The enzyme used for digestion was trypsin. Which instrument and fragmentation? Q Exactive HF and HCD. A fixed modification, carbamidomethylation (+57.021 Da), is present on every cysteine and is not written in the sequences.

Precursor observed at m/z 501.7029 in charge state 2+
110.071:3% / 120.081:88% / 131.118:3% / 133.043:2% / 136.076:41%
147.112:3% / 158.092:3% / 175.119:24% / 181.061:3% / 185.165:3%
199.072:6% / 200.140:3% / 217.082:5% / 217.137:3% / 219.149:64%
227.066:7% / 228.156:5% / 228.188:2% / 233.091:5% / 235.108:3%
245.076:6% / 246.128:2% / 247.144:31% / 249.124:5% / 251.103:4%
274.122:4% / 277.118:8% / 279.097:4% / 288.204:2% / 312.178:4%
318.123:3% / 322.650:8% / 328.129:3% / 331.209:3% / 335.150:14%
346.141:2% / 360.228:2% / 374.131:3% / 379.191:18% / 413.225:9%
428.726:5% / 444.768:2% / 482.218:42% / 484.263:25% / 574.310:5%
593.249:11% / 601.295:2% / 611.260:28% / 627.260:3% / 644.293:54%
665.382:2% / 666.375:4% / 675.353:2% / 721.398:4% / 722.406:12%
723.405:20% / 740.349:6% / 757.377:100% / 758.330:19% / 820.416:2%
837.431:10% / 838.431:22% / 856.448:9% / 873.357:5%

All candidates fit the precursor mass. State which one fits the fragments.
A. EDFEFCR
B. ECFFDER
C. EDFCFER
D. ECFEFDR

A fits best.

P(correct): 99%
Assignments:
imm(F)	120.081
imm(C(cam))	133.043
y1-NH3	158.092
y1	175.119
a2	217.082
b2-H2O	227.066
b2	245.076
y2-NH3	318.123
y2	335.150
b3-H2O	374.131
y3	482.218
y4-H2O	593.249
y4	611.260
y5	758.330
y6	873.357